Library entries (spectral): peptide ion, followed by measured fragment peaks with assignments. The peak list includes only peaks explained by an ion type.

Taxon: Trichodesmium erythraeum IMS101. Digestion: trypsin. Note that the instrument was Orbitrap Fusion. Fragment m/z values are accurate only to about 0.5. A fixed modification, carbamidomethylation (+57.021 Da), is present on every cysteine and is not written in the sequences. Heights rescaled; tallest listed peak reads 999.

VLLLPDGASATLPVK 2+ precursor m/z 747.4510
185.2 ... 319 (a2)
213.2 ... 999 (b2)
229.1 ... 93 (y2-NH3)
298.1 ... 140 (a3)
326.2 ... 676 (b3)
343.2 ... 368 (y3)
456.3 ... 145 (y4)
528.2 ... 239 (y11++)
557.3 ... 144 (y5)
690.4 ... 90 (b7-H2O)
715.4 ... 177 (y7)
716.4 ... 85 (y7 13C)
786.4 ... 113 (y8)
843.4 ... 172 (y9)
844.6 ... 98 (y9 13C)
958.6 ... 135 (y10)
1055.5 ... 978 (y11)
1056.6 ... 459 (y11 13C)
1168.6 ... 107 (y12)
Confidence in the match: 0.99

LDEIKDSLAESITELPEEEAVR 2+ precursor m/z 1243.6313
229.0 ... 236 (b2)
345.0 ... 270 (y3)
358.1 ... 242 (b3)
443.1 ... 170 (a4)
471.2 ... 218 (b4)
474.3 ... 200 (y4)
801.5 ... 227 (b7)
829.4 ... 999 (y7)
843.6 ... 166 (y15++)
942.5 ... 231 (y8)
1008.4 ... 181 (y18++)
1372.7 ... 380 (y12)
1501.6 ... 234 (y13)
1572.7 ... 561 (y14)
1573.7 ... 362 (y14 13C)
Confidence in the match: 0.99

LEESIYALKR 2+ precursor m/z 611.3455
136.1 ... 251 (imm(Y))
157.1 ... 187 (y1-H2O)
175.1 ... 446 (y1)
215.1 ... 999 (a2)
243.1 ... 594 (b2)
303.2 ... 197 (y2)
344.1 ... 193 (a3)
416.2 ... 320 (y3)
441.1 ... 238 (b4-H2O)
459.2 ... 206 (b4)
487.3 ... 262 (y4)
650.3 ... 687 (y5)
833.5 ... 179 (y7-NH3)
850.5 ... 492 (y7)
851.4 ... 345 (y7 13C)
979.5 ... 714 (y8)
980.5 ... 347 (y8 13C)
1108.5 ... 333 (y9)
Confidence in the match: 0.99

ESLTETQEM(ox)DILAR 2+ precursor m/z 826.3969
175.1 ... 750 (y1)
199.0 ... 615 (b2-H2O)
246.2 ... 636 (y2)
312.1 ... 551 (b3-H2O)
330.2 ... 289 (b3)
341.1 ... 265 (y3-H2O)
359.2 ... 798 (y3)
413.2 ... 594 (b4-H2O)
472.3 ... 845 (y4)
587.3 ... 404 (y5)
717.3 ... 304 (y6-NH3)
734.3 ... 680 (y6)
817.4 ... 251 (parent-H2O++)
846.4 ... 337 (y7-NH3)
863.4 ... 999 (y7)
864.4 ... 348 (y7 13C)
1092.5 ... 875 (y9)
1093.4 ... 691 (y9 13C)
1203.6 ... 272 (y10-H2O)
Confidence in the match: 0.99